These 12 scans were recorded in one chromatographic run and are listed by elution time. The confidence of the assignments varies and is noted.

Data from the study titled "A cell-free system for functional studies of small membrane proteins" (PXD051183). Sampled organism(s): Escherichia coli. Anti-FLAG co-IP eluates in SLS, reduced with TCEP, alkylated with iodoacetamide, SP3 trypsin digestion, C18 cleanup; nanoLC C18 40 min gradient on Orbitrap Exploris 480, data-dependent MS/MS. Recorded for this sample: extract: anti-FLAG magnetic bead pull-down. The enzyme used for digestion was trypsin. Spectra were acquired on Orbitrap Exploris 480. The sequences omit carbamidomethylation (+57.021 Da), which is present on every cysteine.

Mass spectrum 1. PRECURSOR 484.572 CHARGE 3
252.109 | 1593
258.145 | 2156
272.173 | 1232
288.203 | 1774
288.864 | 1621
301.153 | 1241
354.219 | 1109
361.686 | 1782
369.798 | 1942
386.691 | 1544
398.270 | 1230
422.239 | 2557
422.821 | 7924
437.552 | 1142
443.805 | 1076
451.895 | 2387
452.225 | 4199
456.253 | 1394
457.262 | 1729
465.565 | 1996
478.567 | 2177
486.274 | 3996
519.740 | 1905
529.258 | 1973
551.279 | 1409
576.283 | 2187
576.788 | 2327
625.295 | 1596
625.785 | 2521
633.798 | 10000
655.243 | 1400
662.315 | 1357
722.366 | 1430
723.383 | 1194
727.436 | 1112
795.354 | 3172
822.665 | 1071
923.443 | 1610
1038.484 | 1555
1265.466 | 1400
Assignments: 422.239 y3 +FQK, 551.279 y4 +E, 795.354 y6 +DE, 923.443 y7 +K, 1038.484 y8 +D, 519.740 y8^2, 576.283 y9^2 +L, 633.798 y10^2 +D, 465.565 y11^3 +K, 301.153 b3 +GKD, 529.258 b5 +LD, 386.691 b7^2 +KD, 258.145 y2-NH3, 662.315 y5-H2O, 478.567 p-H2O^3, 576.788 y9^2 M+1
Peptide: GKDLDKDEEFQK (confidence 99%)
Chemical formula: C62H98N16O24; Observed mass: 1450.694 Da

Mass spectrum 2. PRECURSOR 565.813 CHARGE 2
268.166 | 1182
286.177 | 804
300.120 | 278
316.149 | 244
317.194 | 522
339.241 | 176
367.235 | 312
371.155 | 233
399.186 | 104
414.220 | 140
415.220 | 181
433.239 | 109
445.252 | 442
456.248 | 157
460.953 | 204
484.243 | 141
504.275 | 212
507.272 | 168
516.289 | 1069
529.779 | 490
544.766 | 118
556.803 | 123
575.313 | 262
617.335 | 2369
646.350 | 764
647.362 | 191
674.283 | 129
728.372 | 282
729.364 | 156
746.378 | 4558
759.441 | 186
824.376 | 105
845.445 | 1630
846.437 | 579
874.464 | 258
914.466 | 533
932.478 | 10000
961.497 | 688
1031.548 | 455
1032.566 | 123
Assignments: 317.194 y3 +AAR, 445.252 y4 +Q, 516.289 y5 +A, 617.335 y6 +T, 746.378 y7 +E, 845.445 y8 +V, 932.478 y9 +S, 1031.548 y10 +V, 286.177 b3 +VVS, 728.372 y7-H2O, 414.220 y8-H2O^2, 914.466 y9-H2O, 507.272 y10-H2O^2, 268.166 b3-H2O, 367.235 b4-H2O, 556.803 p-H2O^2, 316.149 SVE internal, 415.220 VSVE internal
Peptide: VVSVETAQAAR (confidence 99%)
Chemical formula: C47H83N15O17; Observed mass: 1129.611 Da

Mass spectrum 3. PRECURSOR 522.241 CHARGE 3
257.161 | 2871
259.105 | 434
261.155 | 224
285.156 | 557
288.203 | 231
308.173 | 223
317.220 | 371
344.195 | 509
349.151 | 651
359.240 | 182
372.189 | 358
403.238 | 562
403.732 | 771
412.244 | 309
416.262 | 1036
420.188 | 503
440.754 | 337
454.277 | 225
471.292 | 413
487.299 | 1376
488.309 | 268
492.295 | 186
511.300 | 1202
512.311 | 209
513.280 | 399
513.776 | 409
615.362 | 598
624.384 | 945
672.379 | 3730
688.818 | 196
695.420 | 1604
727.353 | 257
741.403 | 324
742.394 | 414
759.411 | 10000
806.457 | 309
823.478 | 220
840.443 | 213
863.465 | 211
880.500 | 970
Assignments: 261.155 y2 +NK, 471.292 y4 +PL, 672.379 y6 +SN, 688.818 y12^2
Peptide: STM(ox)DHYAASNPLNK (confidence 90%)
Chemical formula: C65H101N19O24S; Observed mass: 1563.701 Da

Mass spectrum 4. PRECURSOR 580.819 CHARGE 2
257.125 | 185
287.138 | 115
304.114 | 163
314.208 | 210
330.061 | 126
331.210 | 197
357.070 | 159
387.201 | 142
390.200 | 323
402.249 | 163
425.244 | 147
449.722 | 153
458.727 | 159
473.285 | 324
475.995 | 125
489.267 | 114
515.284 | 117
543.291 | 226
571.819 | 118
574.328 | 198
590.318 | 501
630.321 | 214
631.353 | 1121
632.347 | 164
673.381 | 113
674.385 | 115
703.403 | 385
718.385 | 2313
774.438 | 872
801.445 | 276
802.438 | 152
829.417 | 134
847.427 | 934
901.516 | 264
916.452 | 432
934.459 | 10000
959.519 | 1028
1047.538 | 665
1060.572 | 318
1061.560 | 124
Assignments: 331.210 y3 +GVR, 402.249 y4 +A, 473.285 y5 +A, 574.328 y6 +T, 631.353 y7 +G, 718.385 y8 +S, 847.427 y9 +E, 934.459 y10 +S, 1047.538 y11 +I, 314.208 b3 +IIS, 829.417 y9-H2O, 916.452 y10-H2O, 458.727 y10-H2O^2, 425.244 b4-H2O, 304.114 SES internal
Peptide: IISESGTAAGVR (confidence 99%)
Chemical formula: C48H85N15O18; Observed mass: 1159.623 Da

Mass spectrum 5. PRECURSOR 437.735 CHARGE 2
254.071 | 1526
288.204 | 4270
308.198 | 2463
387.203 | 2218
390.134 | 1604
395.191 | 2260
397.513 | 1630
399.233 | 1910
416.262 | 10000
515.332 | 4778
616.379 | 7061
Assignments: 288.204 y2 +LR, 416.262 y3 +Q, 515.332 y4 +V, 616.379 y5 +T, 399.233 y3-NH3
Peptide: EETVQLR (confidence 99%)
Chemical formula: C36H63N11O14; Observed mass: 873.455 Da

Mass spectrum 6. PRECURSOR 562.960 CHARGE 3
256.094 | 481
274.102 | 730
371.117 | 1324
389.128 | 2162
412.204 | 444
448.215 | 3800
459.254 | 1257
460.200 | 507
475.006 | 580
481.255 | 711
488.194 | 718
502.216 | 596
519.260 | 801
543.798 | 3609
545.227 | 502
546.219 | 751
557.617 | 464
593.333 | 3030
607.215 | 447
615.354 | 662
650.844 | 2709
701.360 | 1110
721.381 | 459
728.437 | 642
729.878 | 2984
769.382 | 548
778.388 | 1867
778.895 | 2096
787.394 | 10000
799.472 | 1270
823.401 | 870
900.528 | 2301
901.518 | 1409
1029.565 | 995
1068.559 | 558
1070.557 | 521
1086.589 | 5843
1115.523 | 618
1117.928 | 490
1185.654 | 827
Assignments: 459.254 y4, 615.354 y5 +R, 728.437 y6 +L, 799.472 y7 +A, 900.528 y8 +T, 1029.565 y9 +E, 1086.589 y10 +G, 543.798 y10^2, 1185.654 y11 +V, 593.333 y11^2, 650.844 y12^2 +D, 701.360 y13^2 +T, 729.878 y14^2 +G, 787.394 y15^2 +D, 502.216 b5, 1068.559 y10-H2O, 778.388 y15-H2O^2, 256.094 DGT-H2O internal, 274.102 DGT internal, 389.128 DGTD internal, 778.895 y15-H2O^2 M+1
Peptide: LDGTDVGETALRPSQK (confidence 99%)
Chemical formula: C70H119N21O27; Observed mass: 1685.858 Da

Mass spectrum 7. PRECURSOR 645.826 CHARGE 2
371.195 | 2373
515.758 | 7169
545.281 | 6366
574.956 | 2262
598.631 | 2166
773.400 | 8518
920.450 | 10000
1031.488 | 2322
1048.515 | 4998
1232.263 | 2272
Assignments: 545.281 y4, 773.400 y6 +EV, 920.450 y7 +F, 1048.515 y8 +Q, 371.195 b3 +LEQ, 1031.488 y8-NH3, 515.758 y8-H2O^2
Peptide: LEQFEVNQQR (confidence 90%)
Chemical formula: C55H87N17O19; Observed mass: 1289.637 Da

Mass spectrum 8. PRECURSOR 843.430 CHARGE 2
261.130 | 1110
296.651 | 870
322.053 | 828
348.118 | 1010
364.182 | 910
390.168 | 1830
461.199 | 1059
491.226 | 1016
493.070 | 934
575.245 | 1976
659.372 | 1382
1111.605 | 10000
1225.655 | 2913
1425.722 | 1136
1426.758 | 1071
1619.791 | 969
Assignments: 659.372 y6, 1111.605 y11, 1225.655 y12 +N, 1425.722 y14 +EA, 261.130 b2 +LM(ox), 390.168 b3 +E, 461.199 b4 +A, 575.245 b5 +N, 348.118 M(ox)EA internal
Peptide: LM(ox)EANPNAGIIQSSPK (confidence 90%)
Chemical formula: C71H120N20O25S; Observed mass: 1684.845 Da

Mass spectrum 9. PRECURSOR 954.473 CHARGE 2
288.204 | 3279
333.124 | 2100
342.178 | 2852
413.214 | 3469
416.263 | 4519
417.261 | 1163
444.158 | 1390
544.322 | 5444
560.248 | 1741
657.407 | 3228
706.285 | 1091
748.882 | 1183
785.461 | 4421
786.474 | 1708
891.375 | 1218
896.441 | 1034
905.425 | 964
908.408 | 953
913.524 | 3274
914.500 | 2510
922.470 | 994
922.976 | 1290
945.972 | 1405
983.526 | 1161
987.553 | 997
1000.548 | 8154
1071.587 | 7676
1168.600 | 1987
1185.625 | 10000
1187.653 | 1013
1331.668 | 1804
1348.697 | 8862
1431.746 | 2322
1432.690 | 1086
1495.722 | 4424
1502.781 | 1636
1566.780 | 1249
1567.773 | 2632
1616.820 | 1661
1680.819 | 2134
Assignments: 288.204 y2 +IR, 416.263 y3 +Q, 544.322 y4 +Q, 657.407 y5 +L, 785.461 y6 +Q, 913.524 y7 +Q, 1000.548 y8 +S, 1071.587 y9 +A, 1185.625 y10 +N, 1348.697 y11 +Y, 1495.722 y12 +M(ox), 1566.780 y13 +A, 1680.819 y14 +N, 342.178 b3 +VQN, 413.214 b4 +A, 560.248 b5 +M(ox), 908.408 b8 +YNA, 983.526 y8-NH3, 1168.600 y10-NH3, 1331.668 y11-NH3, 1431.746 y12-CH4SO, 1502.781 y13-CH4SO, 1616.820 y14-CH4SO, 896.441 y15-NH3^2, 706.285 b6-NH3, 891.375 b8-NH3, 922.470 p-CH4SO^2, 945.972 p-NH3^2, 333.124 NAM(ox) internal, 922.976 p-CH4SO^2 M+1
Peptide: VQNAM(ox)YNASQQLQQIR (confidence 99%)
Chemical formula: C79H130N26O27S; Observed mass: 1906.931 Da

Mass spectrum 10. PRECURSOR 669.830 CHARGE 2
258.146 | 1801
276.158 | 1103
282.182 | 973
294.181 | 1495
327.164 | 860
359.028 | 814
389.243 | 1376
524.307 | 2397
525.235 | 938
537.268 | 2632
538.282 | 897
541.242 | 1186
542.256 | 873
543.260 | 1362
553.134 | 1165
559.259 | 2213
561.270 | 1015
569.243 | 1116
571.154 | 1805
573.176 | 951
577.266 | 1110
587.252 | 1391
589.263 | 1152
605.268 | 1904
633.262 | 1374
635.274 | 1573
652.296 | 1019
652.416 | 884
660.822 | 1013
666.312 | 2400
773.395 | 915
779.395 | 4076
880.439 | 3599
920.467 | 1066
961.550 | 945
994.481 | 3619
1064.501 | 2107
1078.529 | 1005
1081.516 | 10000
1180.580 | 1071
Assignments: 294.181 y2 +FK, 537.268 y4 +NE, 666.312 y5 +E, 779.395 y6 +L, 880.439 y7 +T, 994.481 y8 +N, 1081.516 y9 +S, 1180.580 y10 +V, 258.146 b3 +TGV, 1064.501 y9-NH3, 327.164 b4-H2O, 542.256 b6-H2O, 660.822 p-H2O^2
Peptide: TGVSNTLENEFK (confidence 99%)
Chemical formula: C57H91N15O22; Observed mass: 1337.645 Da

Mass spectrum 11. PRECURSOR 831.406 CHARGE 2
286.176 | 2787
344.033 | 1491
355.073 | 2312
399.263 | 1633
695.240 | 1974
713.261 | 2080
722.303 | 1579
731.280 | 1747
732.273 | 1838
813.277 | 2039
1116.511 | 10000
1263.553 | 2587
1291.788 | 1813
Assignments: 1116.511 y9, 1263.553 y10 +M(ox), 286.176 b3 +TAL, 399.263 b4 +I
Peptide: TALIM(ox)PICNEDVNR (confidence 60%) or none of these (confidence 40%)
Observed mass: 1660.797 Da

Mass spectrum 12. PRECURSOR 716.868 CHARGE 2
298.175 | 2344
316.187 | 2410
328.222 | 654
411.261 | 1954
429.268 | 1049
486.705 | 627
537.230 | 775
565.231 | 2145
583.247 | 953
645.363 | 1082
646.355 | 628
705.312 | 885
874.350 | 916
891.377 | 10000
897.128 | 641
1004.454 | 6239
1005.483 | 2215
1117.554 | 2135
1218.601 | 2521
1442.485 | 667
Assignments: 705.312 y6, 891.377 y8 +GE, 1004.454 y9 +L, 1117.554 y10 +L, 1218.601 y11 +T, 316.187 b3 +TLT, 429.268 b4 +L, 874.350 y8-NH3, 298.175 b3-H2O, 411.261 b4-H2O, 328.222 LTL internal
Peptide: TLTLLGENTEEGR (confidence 90%)
Chemical formula: C59H101N17O24; Observed mass: 1431.721 Da